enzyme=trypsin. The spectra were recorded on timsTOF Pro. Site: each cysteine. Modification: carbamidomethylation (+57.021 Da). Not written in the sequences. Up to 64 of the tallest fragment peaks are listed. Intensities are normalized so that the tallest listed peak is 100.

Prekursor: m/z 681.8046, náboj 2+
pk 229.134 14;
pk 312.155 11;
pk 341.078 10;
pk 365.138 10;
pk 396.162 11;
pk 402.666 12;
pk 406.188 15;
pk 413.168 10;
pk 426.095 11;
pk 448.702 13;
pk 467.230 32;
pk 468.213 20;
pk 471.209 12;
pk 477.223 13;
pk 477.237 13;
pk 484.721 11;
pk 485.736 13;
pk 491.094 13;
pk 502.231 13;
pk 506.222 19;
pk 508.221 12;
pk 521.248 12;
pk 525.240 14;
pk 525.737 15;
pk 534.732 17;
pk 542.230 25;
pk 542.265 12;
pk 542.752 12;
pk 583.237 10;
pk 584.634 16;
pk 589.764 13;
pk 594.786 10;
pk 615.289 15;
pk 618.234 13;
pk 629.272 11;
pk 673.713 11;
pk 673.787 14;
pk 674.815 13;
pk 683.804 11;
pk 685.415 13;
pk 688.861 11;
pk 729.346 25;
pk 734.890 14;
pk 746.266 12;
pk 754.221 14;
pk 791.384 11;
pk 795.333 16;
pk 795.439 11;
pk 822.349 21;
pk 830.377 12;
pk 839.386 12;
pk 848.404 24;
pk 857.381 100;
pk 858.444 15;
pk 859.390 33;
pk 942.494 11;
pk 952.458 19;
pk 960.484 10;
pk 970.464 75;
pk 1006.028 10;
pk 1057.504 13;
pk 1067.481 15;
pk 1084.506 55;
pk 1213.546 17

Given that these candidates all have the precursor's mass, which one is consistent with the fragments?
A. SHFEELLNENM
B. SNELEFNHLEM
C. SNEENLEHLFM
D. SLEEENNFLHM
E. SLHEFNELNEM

The answer is E. Compare the matched b and y ions: 3 for A, 3 for B, 1 for C, 1 for D and 8 for E.

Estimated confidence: 0.99
Labelled peaks: y4 at 506.222, b4 at 467.230, b7 at 857.381, b8 at 970.464, b8++ at 485.736, b9 at 1084.506, b9++ at 542.752, b10 at 1213.546, b8-H2O at 952.458, b8-NH3++ at 477.223, b9-NH3 at 1067.481